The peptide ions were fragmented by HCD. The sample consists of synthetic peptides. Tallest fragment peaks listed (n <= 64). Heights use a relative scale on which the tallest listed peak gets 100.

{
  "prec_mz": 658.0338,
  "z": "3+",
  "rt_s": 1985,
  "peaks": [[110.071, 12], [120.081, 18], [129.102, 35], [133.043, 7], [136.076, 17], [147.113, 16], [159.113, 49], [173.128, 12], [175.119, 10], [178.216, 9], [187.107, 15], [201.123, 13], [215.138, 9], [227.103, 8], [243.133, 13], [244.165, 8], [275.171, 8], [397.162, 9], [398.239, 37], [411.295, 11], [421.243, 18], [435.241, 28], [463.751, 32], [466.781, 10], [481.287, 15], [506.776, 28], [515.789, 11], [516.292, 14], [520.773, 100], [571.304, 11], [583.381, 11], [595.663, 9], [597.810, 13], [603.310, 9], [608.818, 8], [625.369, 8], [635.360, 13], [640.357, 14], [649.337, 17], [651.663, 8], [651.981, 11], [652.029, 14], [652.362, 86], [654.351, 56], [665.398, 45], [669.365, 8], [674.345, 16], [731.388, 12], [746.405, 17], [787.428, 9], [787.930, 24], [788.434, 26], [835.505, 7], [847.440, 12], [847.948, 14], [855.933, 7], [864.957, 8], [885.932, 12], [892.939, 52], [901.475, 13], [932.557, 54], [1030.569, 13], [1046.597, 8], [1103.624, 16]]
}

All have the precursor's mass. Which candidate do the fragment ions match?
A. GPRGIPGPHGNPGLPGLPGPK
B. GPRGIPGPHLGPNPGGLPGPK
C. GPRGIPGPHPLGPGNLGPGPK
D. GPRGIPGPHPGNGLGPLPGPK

Choice A (GPRGIPGPHGNPGLPGLPGPK).

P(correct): 99%
Explained peaks: 147.11: y1, 244.17: y2, 398.24: y4, 665.40: y7, 835.51: y9, 932.56: y10, 466.78: y10++, 1046.60: y11, 1103.62: y12, 669.37: y14++, 746.41: y16++, 481.29: b5, 635.36: b7, 435.24: b9++, 463.75: b10++, 520.77: b11++, 597.81: b13++, 654.35: b14++, 731.39: b16++, 787.93: b17++, 129.10: y1-H2O, 652.03: parent-H2O+++, 652.36: parent-NH3+++, 110.07: Imm-H, 788.43: b17++ isotope